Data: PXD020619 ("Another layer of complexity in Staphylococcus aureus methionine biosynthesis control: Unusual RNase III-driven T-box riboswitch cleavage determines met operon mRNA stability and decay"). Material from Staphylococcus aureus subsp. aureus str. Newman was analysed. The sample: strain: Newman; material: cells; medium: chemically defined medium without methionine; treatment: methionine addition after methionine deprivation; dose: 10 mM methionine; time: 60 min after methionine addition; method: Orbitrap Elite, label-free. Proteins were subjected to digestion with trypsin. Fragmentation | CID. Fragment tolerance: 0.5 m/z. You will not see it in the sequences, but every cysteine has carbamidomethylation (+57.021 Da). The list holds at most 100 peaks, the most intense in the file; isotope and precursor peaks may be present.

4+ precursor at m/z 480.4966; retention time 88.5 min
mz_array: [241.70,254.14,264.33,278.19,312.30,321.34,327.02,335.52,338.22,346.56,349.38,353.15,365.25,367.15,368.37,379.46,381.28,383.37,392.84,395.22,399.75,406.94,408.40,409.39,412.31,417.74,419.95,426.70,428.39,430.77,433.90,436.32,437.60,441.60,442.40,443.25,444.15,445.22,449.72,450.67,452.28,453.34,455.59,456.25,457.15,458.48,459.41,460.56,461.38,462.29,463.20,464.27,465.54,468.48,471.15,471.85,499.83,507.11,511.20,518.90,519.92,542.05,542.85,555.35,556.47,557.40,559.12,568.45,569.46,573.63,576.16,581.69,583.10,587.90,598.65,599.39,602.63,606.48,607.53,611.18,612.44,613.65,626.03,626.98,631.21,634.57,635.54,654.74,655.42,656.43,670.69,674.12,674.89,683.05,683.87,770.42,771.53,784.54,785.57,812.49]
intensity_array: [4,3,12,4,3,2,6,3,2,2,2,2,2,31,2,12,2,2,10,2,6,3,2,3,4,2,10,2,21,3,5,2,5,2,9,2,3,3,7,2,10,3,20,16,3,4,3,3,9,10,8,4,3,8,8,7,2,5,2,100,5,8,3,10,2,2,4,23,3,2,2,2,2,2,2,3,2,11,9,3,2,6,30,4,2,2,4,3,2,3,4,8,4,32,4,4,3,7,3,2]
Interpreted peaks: 392.84 [b7++], 442.40 [b8++ or b4], 455.59 [y11+++], 456.25 [y4-H2O], 457.15 [y4-H2O M+1], 461.38 [y7++], 518.90 [y8++], 555.35 [b5], 556.47 [b5 M+1], 568.45 [y9++], 626.03 [y10++], 683.05 [y11++], 784.54 [b7], 785.57 [b7 M+1]
Suggested sequence: VKDVINDVDYFHALDR
Confidence: firm, 99%
Alternative assignments: none
Elemental formula: C86H131N23O27
Theoretical neutral mass: 1917.9585 Da
Backbone bonds with an ion: 5 of 15
Neutral mass: 1917.957 Da